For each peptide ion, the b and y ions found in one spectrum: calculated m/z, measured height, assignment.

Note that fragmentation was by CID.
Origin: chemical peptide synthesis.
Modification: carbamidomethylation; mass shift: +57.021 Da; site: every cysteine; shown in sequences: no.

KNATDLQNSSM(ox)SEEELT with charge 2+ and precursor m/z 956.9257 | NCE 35
mz:362.19 | i:1 | ion:y3+
mz:415.23 | i:4 | ion:b4+
mz:491.23 | i:3 | ion:y4+
mz:530.26 | i:16 | ion:b5+
mz:643.34 | i:29 | ion:b6+
mz:707.31 | i:5 | ion:y6+
mz:711.81 | i:4 | ion:b13++
mz:771.40 | i:43 | ion:b7+
mz:776.33 | i:16 | ion:b14++
mz:840.85 | i:100 | ion:b15++
mz:854.34 | i:5 | ion:y7+
mz:885.44 | i:29 | ion:b8+
mz:897.40 | i:73 | ion:b16++
mz:941.38 | i:8 | ion:y8+
mz:972.47 | i:21 | ion:b9+
mz:1028.41 | i:11 | ion:y9+
mz:1059.51 | i:11 | ion:b10+
mz:1142.45 | i:25 | ion:y10+
mz:1206.54 | i:21 | ion:b11+
mz:1270.51 | i:16 | ion:y11+
mz:1293.57 | i:7 | ion:b12+
mz:1383.59 | i:11 | ion:y12+
mz:1422.62 | i:19 | ion:b13+
mz:1498.62 | i:4 | ion:y13+
mz:1551.66 | i:13 | ion:b14+
mz:1599.67 | i:3 | ion:y14+
mz:1670.71 | i:1 | ion:y15+
mz:1680.70 | i:5 | ion:b15+

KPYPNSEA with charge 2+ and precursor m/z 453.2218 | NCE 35
mz:219.10 | i:2 | ion:y2+
mz:226.15 | i:42 | ion:b2+
mz:243.64 | i:1 | ion:b4++
mz:306.13 | i:5 | ion:y3+
mz:344.18 | i:4 | ion:b6++
mz:389.22 | i:34 | ion:b3+
mz:408.70 | i:100 | ion:b7++
mz:517.23 | i:22 | ion:y5+
mz:600.31 | i:13 | ion:b5+
mz:680.29 | i:43 | ion:y6+
mz:687.35 | i:17 | ion:b6+
mz:816.39 | i:45 | ion:b7+

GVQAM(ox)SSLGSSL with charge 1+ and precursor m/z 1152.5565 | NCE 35
mz:476.27 | i:1 | ion:y5+
mz:503.23 | i:16 | ion:b5+
mz:563.30 | i:6 | ion:y6+
mz:590.26 | i:16 | ion:b6+
mz:650.34 | i:15 | ion:y7+
mz:677.29 | i:23 | ion:b7+
mz:790.38 | i:100 | ion:b8+
mz:797.37 | i:22 | ion:y8+
mz:847.40 | i:55 | ion:b9+
mz:868.41 | i:35 | ion:y9+
mz:934.43 | i:99 | ion:b10+
mz:996.47 | i:43 | ion:y10+
mz:1021.46 | i:82 | ion:b11+

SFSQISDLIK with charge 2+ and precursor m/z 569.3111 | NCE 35
mz:235.11 | i:30 | ion:b2+
mz:260.20 | i:11 | ion:y2+
mz:288.17 | i:2 | ion:y5++
mz:322.14 | i:6 | ion:b3+
mz:373.28 | i:8 | ion:y3+
mz:408.74 | i:2 | ion:y7++
mz:450.20 | i:9 | ion:b4+
mz:452.26 | i:31 | ion:y8++
mz:488.31 | i:17 | ion:y4+
mz:525.80 | i:9 | ion:y9++
mz:563.28 | i:10 | ion:b5+
mz:575.34 | i:28 | ion:y5+
mz:650.31 | i:7 | ion:b6+
mz:688.42 | i:36 | ion:y6+
mz:765.34 | i:3 | ion:b7+
mz:816.48 | i:15 | ion:y7+
mz:878.43 | i:10 | ion:b8+
mz:903.51 | i:100 | ion:y8+
mz:991.51 | i:25 | ion:b9+

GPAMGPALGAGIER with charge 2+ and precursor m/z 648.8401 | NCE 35
mz:226.12 | i:7 | ion:b3+
mz:304.16 | i:3 | ion:y2+
mz:357.16 | i:10 | ion:b4+
mz:358.21 | i:2 | ion:y7++
mz:414.18 | i:14 | ion:b5+
mz:417.25 | i:1 | ion:y3+
mz:442.25 | i:8 | ion:y9++
mz:470.76 | i:7 | ion:y10++
mz:474.27 | i:11 | ion:y4+
mz:536.28 | i:13 | ion:y11++
mz:545.30 | i:7 | ion:y5+
mz:571.80 | i:3 | ion:y12++
mz:582.27 | i:7 | ion:b7+
mz:602.33 | i:57 | ion:y6+
mz:620.33 | i:4 | ion:y13++
mz:695.35 | i:22 | ion:b8+
mz:715.41 | i:17 | ion:y7+
mz:752.38 | i:3 | ion:b9+
mz:786.45 | i:4 | ion:y8+
mz:823.41 | i:5 | ion:b10+
mz:880.43 | i:1 | ion:b11+
mz:883.50 | i:90 | ion:y9+
mz:940.52 | i:100 | ion:y10+
mz:993.52 | i:3 | ion:b12+
mz:1071.56 | i:17 | ion:y11+
mz:1122.56 | i:3 | ion:b13+
mz:1142.60 | i:7 | ion:y12+

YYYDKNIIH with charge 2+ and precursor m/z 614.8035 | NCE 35
mz:269.16 | i:11 | ion:y2+
mz:312.70 | i:1 | ion:y5++
mz:327.13 | i:30 | ion:b2+
mz:382.24 | i:2 | ion:y3+
mz:451.74 | i:54 | ion:y7++
mz:480.73 | i:2 | ion:b7++
mz:490.20 | i:5 | ion:b3+
mz:496.29 | i:14 | ion:y4+
mz:533.27 | i:25 | ion:y8++
mz:605.22 | i:26 | ion:b4+
mz:624.38 | i:18 | ion:y5+
mz:733.32 | i:6 | ion:b5+
mz:739.41 | i:31 | ion:y6+
mz:847.36 | i:4 | ion:b6+
mz:902.47 | i:96 | ion:y7+
mz:960.45 | i:22 | ion:b7+
mz:1065.54 | i:3 | ion:y8+
mz:1073.53 | i:100 | ion:b8+

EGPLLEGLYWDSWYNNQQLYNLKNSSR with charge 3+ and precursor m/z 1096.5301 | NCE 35
mz:463.23 | i:2 | ion:y4+
mz:491.26 | i:2 | ion:y8++
mz:510.29 | i:4 | ion:b5+
mz:547.80 | i:2 | ion:y9++
mz:591.32 | i:2 | ion:y5+
mz:611.83 | i:3 | ion:y10++
mz:639.33 | i:4 | ion:b6+
mz:675.86 | i:2 | ion:y11++
mz:704.40 | i:1 | ion:y6+
mz:789.90 | i:8 | ion:y13++
mz:809.44 | i:6 | ion:b8+
mz:818.45 | i:3 | ion:y7+
mz:871.43 | i:10 | ion:y14++
mz:964.47 | i:10 | ion:y15++
mz:972.50 | i:6 | ion:b9+
mz:981.51 | i:2 | ion:y8+
mz:1007.99 | i:22 | ion:y16++
mz:1065.50 | i:24 | ion:y17++
mz:1158.58 | i:53 | ion:b10+
mz:1240.07 | i:69 | ion:y19++
mz:1273.61 | i:2 | ion:b11+
mz:1296.62 | i:12 | ion:y20++
mz:1325.13 | i:86 | ion:y21++
mz:1389.65 | i:100 | ion:y22++
mz:1446.19 | i:28 | ion:y23++
mz:1502.73 | i:2 | ion:y24++

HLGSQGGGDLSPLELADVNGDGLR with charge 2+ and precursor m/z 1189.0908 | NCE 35
mz:345.22 | i:31 | ion:y3+
mz:395.20 | i:3 | ion:b4+
mz:460.25 | i:2 | ion:y4+
mz:517.27 | i:14 | ion:y5+
mz:523.26 | i:7 | ion:b5+
mz:553.76 | i:1 | ion:b12++
mz:580.28 | i:4 | ion:b6+
mz:610.31 | i:2 | ion:b13++
mz:631.32 | i:28 | ion:y6+
mz:636.33 | i:3 | ion:y12++
mz:637.31 | i:7 | ion:b7+
mz:694.33 | i:3 | ion:b8+
mz:728.38 | i:2 | ion:y14++
mz:730.38 | i:84 | ion:y7+
mz:731.37 | i:34 | ion:b15++
mz:784.92 | i:3 | ion:y15++
mz:809.35 | i:83 | ion:b9+
mz:824.40 | i:2 | ion:b17++
mz:845.41 | i:32 | ion:y8+
mz:899.45 | i:4 | ion:y18++
mz:916.45 | i:29 | ion:y9+
mz:922.44 | i:36 | ion:b10+
mz:927.96 | i:4 | ion:y19++
mz:930.96 | i:3 | ion:b19++
mz:991.99 | i:29 | ion:y20++
mz:1009.47 | i:69 | ion:b11+
mz:1029.53 | i:47 | ion:y10+
mz:1045.49 | i:2 | ion:b22++
mz:1064.02 | i:10 | ion:y22++
mz:1102.03 | i:1 | ion:b23++
mz:1106.52 | i:3 | ion:b12+
mz:1120.56 | i:12 | ion:y23++
mz:1158.57 | i:25 | ion:y11+
mz:1219.61 | i:11 | ion:b13+
mz:1271.66 | i:7 | ion:y12+
mz:1348.65 | i:33 | ion:b14+
mz:1368.71 | i:100 | ion:y13+
mz:1455.74 | i:46 | ion:y14+
mz:1461.73 | i:22 | ion:b15+
mz:1532.77 | i:31 | ion:b16+
mz:1568.83 | i:74 | ion:y15+
mz:1647.80 | i:53 | ion:b17+
mz:1683.85 | i:4 | ion:y16+
mz:1740.88 | i:6 | ion:y17+
mz:1746.87 | i:20 | ion:b18+
mz:1797.90 | i:6 | ion:y18+
mz:1854.92 | i:15 | ion:y19+
mz:1860.91 | i:4 | ion:b19+

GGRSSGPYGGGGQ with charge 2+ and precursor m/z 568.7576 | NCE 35
mz:204.10 | i:10 | ion:y2+
mz:261.12 | i:9 | ion:y3+
mz:271.15 | i:6 | ion:b3+
mz:300.15 | i:2 | ion:b7++
mz:318.14 | i:9 | ion:y4+
mz:358.18 | i:14 | ion:b4+
mz:375.16 | i:51 | ion:y5+
mz:438.70 | i:10 | ion:b10++
mz:445.22 | i:22 | ion:b5+
mz:467.21 | i:8 | ion:b11++
mz:495.72 | i:24 | ion:b12++
mz:502.24 | i:46 | ion:b6+
mz:511.74 | i:7 | ion:y11++
mz:538.23 | i:13 | ion:y6+
mz:540.25 | i:6 | ion:y12++
mz:599.29 | i:7 | ion:b7+
mz:635.28 | i:23 | ion:y7+
mz:692.30 | i:23 | ion:y8+
mz:762.35 | i:100 | ion:b8+
mz:779.33 | i:21 | ion:y9+
mz:819.37 | i:44 | ion:b9+
mz:866.36 | i:10 | ion:y10+
mz:876.40 | i:28 | ion:b10+
mz:933.42 | i:30 | ion:b11+
mz:990.44 | i:50 | ion:b12+

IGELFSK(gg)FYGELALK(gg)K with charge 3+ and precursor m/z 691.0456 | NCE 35
mz:287.19 | i:1 | ion:y4++
mz:300.16 | i:39 | ion:b3+
mz:343.73 | i:3 | ion:y5++
mz:389.25 | i:32 | ion:y2+
mz:408.25 | i:3 | ion:y6++
mz:413.24 | i:22 | ion:b4+
mz:436.76 | i:8 | ion:y7++
mz:445.24 | i:4 | ion:b7++
mz:502.33 | i:69 | ion:y3+
mz:518.30 | i:23 | ion:y8++
mz:560.31 | i:36 | ion:b5+
mz:573.37 | i:90 | ion:y4+
mz:591.83 | i:23 | ion:y9++
mz:600.31 | i:11 | ion:b9++
mz:628.82 | i:28 | ion:b10++
mz:647.34 | i:22 | ion:b6+
mz:686.46 | i:3 | ion:y5+
mz:712.90 | i:32 | ion:y10++
mz:749.88 | i:17 | ion:b12++
mz:756.41 | i:100 | ion:y11++
mz:785.40 | i:11 | ion:b13++
mz:815.50 | i:16 | ion:y6+
mz:829.95 | i:78 | ion:y12++
mz:841.94 | i:5 | ion:b14++
mz:872.52 | i:63 | ion:y7+
mz:886.49 | i:45 | ion:y13++
mz:889.48 | i:14 | ion:b7+
mz:951.01 | i:54 | ion:y14++
mz:963.01 | i:39 | ion:b15++
mz:979.52 | i:54 | ion:y15++
mz:1035.58 | i:12 | ion:y8+
mz:1036.55 | i:23 | ion:b8+
mz:1182.65 | i:4 | ion:y9+
mz:1199.61 | i:7 | ion:b9+
mz:1256.63 | i:2 | ion:b10+
mz:1385.67 | i:3 | ion:b11+

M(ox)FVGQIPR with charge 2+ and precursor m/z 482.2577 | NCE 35
mz:175.12 | i:4 | ion:y1+
mz:257.16 | i:2 | ion:y4++
mz:272.17 | i:38 | ion:y2+
mz:285.67 | i:2 | ion:y5++
mz:295.11 | i:36 | ion:b2+
mz:335.21 | i:1 | ion:y6++
mz:385.26 | i:17 | ion:y3+
mz:394.18 | i:60 | ion:b3+
mz:451.20 | i:22 | ion:b4+
mz:513.31 | i:7 | ion:y4+
mz:570.34 | i:100 | ion:y5+
mz:579.26 | i:7 | ion:b5+
mz:669.40 | i:65 | ion:y6+
mz:692.34 | i:21 | ion:b6+
mz:789.40 | i:1 | ion:b7+
mz:816.47 | i:3 | ion:y7+